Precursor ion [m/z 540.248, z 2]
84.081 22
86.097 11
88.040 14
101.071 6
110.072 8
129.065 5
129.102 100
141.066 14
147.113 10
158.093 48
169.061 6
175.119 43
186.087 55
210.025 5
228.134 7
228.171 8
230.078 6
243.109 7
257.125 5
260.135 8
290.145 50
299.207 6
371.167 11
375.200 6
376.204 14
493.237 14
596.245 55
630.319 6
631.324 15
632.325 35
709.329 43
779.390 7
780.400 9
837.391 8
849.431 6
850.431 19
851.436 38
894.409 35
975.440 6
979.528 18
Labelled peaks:
ion	m/z
Imm-L/I	86.097
Imm-Q	101.071
internal-AG	129.065
a2	158.093
b2-17	169.061
y1	175.119
b2	186.087
b3	243.109
internal-AGQ	257.125
b4	371.167
y5	493.237
y6	596.245
y7	709.329
y8	837.391
y9	894.409
Suggested sequence: NAGQICSSGSR
How sure: 99%
Mods: none; Formula: C40H70N16O17S; Monoisotopic mass: 1078.4826 Da; Intensity explained: 45%; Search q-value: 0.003; Protein: Magnesium-activated aldehyde dehydrogenase, cytosolic (ALD6, P54115); Stretches of unproven order: N1-A2, S7-S10

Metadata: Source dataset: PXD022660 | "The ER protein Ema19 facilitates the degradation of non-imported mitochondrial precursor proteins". Species in the dataset: Chlamydomonas reinhardtii and Saccharomyces cerevisiae. Recorded for this sample: material: cell lysate; medium: full medium with 2% glucose; extract: GFP-Trap co-immunoprecipitation, on-bead tryptic digest. Digestion enzyme: trypsin. Instrument | Q Exactive HF. Fragment m/z values are singly charged equivalents where a charge could be assigned, and as recorded otherwise.